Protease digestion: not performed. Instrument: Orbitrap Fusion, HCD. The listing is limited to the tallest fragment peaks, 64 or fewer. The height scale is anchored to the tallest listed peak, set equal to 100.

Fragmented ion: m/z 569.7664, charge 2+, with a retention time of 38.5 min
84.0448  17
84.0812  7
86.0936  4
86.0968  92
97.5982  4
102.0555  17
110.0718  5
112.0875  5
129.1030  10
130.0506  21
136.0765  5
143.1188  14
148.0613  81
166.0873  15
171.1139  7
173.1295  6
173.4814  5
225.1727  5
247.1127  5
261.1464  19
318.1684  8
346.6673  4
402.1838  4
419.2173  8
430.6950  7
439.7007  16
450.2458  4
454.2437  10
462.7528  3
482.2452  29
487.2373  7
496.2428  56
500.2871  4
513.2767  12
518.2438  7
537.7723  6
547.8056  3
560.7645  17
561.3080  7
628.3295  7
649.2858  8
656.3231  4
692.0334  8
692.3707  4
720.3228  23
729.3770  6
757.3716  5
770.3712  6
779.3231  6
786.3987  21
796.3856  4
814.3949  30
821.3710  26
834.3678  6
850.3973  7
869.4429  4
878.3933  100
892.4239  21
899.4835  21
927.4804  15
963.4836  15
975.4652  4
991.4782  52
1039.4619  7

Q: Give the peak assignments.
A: 84.0448 is immonium E-H2O | 86.0968 is immonium L/I | 102.0555 is immonium E | 112.0875 is immonium R-NH3 | 130.0506 is y1-H2O | 143.1188 is int. GL-CO | 148.0613 is y1 | 171.1139 is int. GL | 247.1127 is b2 | 261.1464 is y2 | 318.1684 is y3 | 402.1838 is b7-H2O(2+) | 419.2173 is y4 | 430.6950 is b8-H2O(2+) | 439.7007 is b8(2+) | 454.2437 is b4-CH4SO | 487.2373 is b9-H2O(2+) | 496.2428 is b9(2+) | 518.2438 is b4 | 537.7723 is precursor-CH4SO(2+) | 560.7645 is precursor-H2O(2+) | 649.2858 is b5 | 656.3231 is b6-CH4SO | 720.3228 is b6 | 757.3716 is b7-CH4SO | 814.3949 is b8-CH4SO | 821.3710 is b7 | 850.3973 is a8 | 878.3933 is b8 | 892.4239 is y8 | 927.4804 is b9-CH4SO | 963.4836 is a9 | 975.4652 is y9-CH4SO | 991.4782 is b9 | 1039.4619 is y9

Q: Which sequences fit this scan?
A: VM[Oxidation]DRMATGLE
ID confidence: high

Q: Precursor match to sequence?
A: We calculate m/z 569.7652, so the error is +2.1 ppm.

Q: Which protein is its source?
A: Heterogeneous nuclear ribonucleoprotein M (HNRNPM, P52272), residues 547 to 556.

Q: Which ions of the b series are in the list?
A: b2, b4, b5, b6, b7, b8 and b9.